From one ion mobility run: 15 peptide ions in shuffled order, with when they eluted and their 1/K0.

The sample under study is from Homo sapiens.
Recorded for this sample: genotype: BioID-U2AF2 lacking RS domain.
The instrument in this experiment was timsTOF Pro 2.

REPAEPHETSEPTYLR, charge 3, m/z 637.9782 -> 1/K0 0.969, RT 36.1 min
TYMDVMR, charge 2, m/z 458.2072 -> 1/K0 0.831, RT 49.8 min
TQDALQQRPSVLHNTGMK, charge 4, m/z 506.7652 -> 1/K0 0.870, RT 42.1 min
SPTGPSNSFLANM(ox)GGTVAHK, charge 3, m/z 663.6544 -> 1/K0 0.967, RT 47.5 min
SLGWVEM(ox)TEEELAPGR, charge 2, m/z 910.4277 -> 1/K0 1.119, RT 79.9 min
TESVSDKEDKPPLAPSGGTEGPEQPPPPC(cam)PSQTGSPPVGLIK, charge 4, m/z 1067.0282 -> 1/K0 1.014, RT 65.5 min
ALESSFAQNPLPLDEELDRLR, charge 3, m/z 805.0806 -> 1/K0 0.971, RT 86.0 min
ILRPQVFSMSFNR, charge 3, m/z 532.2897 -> 1/K0 0.822, RT 69.2 min
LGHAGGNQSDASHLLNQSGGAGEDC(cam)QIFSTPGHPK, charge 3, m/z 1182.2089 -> 1/K0 1.132, RT 56.3 min
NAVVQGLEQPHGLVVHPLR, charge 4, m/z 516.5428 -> 1/K0 0.895, RT 61.8 min
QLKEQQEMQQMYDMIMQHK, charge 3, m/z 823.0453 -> 1/K0 1.045, RT 79.0 min
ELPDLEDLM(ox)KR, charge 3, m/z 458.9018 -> 1/K0 0.803, RT 62.1 min
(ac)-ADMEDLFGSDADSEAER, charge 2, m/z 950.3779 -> 1/K0 1.134, RT 86.3 min
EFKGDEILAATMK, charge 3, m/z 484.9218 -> 1/K0 0.792, RT 63.7 min
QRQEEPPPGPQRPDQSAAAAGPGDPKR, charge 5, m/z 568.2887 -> 1/K0 0.926, RT 31.0 min